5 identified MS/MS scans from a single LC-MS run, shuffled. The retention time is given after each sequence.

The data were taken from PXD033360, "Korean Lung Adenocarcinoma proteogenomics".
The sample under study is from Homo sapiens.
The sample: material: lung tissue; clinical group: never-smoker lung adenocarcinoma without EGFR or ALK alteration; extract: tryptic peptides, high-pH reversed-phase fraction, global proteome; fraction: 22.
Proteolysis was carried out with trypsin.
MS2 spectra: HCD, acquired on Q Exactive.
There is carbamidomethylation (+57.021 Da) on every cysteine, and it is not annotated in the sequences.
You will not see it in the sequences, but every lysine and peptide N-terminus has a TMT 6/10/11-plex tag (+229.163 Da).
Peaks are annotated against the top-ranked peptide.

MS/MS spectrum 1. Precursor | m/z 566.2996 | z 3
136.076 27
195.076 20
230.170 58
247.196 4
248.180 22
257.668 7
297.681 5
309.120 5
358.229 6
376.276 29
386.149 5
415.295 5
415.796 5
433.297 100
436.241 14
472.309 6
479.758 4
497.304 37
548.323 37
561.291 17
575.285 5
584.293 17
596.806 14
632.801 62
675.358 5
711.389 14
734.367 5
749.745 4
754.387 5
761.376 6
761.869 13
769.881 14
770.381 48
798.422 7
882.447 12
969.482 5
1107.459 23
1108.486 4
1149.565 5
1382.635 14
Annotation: 136.076 [immonium Y]; 230.170 [cleaved tag]; 257.668 [b2²⁺]; 297.681 [b3-NH3²⁺]; 358.229 [b1]; 376.276 [y1]; 386.149 [int PCQ]; 433.297 [y2]; 497.304 [b2-NH3]; 548.323 [y3]; 575.285 [b7²⁺]; 632.801 [b8²⁺]; 711.389 [y4]; 754.387 [b4-NH3]; 798.422 [y5]; 882.447 [b5-NH3]; 969.482 [b6-NH3]; 1149.565 [b7]
Possible identities:
1) QRPCQSYN[Deamidated]GK (99%)
Eluted at 80.1 min

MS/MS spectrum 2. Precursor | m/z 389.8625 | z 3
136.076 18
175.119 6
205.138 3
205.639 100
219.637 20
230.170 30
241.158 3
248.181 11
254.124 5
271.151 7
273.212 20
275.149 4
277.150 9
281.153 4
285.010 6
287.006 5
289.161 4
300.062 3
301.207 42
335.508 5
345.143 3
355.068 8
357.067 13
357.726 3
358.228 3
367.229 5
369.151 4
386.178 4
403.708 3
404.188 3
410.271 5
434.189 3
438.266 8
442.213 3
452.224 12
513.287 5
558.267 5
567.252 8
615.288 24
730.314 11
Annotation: 136.076 [immonium Y]; 219.637 [b2²⁺]; 230.170 [cleaved tag]; 271.151 [int GGR]; 273.212 [a1]; 277.150 [b3²⁺]; 301.207 [b1]; 345.143 [y2]; 386.178 [int DGGR]; 403.708 [b6-NH3²⁺]; 410.271 [a2]; 434.189 [y7²⁺]; 438.266 [b2]; 558.267 [y4]; 615.288 [y5]; 730.314 [y6]
Possible identities:
1) AHDGGRYY (98%)
Eluted at 77.3 min

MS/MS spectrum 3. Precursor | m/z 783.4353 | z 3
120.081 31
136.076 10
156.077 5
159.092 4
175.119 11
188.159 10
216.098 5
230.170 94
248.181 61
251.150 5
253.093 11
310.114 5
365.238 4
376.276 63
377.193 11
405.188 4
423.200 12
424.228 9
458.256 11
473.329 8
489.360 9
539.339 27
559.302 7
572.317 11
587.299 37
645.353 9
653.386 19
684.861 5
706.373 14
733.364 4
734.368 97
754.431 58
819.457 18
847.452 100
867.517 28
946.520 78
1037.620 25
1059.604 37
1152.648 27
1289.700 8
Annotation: 120.081 [immonium F]; 136.076 [immonium Y]; 216.098 [int TN]; 230.170 [cleaved tag]; 251.150 [int IH]; 253.093 [int HN[Deamidated]]; 310.114 [int HN[Deamidated]G]; 376.276 [y1]; 423.200 [int IHN[Deamidated]G]; 458.256 [b2]; 539.339 [y2]; 559.302 [a3]; 587.299 [b3]; 645.353 [y9²⁺]; 653.386 [y3]; 684.861 [b10²⁺]; 706.373 [a4]; 734.368 [b4]; 754.431 [y4]; 819.457 [a5]; 847.452 [b5]; 867.517 [y5]; 946.520 [b6]; 1037.620 [y7]; 1059.604 [b7]; 1152.648 [y8]; 1289.700 [y9]
Possible identities:
1) NNEFIVIHN[Deamidated]GIITNYK (99%)
Eluted at 155.9 min

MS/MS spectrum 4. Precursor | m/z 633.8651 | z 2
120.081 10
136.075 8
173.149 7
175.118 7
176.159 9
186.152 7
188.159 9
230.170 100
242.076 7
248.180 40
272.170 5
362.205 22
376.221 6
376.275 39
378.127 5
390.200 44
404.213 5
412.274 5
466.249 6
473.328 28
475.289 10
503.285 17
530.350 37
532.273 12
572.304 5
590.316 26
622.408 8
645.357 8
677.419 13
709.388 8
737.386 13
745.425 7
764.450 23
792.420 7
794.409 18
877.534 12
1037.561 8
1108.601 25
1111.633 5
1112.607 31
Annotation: 120.081 [immonium F]; 230.170 [cleaved tag]; 362.205 [a1]; 376.275 [y1]; 390.200 [b1]; 473.328 [y2]; 475.289 [a2]; 503.285 [b2]; 530.350 [y3]; 572.304 [b3-H2O]; 590.316 [b3]; 677.419 [y4]; 709.388 [a4]; 737.386 [b4]; 764.450 [y5]; 794.409 [b5]; 877.534 [y6]
Possible identities:
1) CISFGPK (99%)
Eluted at 134.9 min

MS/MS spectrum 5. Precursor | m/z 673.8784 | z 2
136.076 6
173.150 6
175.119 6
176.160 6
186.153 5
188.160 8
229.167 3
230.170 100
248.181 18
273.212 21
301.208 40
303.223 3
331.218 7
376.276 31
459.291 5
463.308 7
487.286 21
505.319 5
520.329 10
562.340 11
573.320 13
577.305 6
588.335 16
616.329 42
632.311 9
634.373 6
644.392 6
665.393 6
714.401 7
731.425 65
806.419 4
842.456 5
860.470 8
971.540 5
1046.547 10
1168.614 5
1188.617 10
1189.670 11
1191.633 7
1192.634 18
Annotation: 230.170 [cleaved tag]; 273.212 [a1]; 301.208 [b1]; 376.276 [y1]; 459.291 [a2]; 463.308 [y2]; 487.286 [b2]; 520.329 [y3]; 588.335 [a3]; 616.329 [b3]; 634.373 [y4]; 714.401 [y5-NH3]; 731.425 [y5]; 842.456 [y6-H2O]; 860.470 [y6]; 1046.547 [y7]
Possible identities:
1) AWEPNGSK (99%)
Eluted at 113.6 min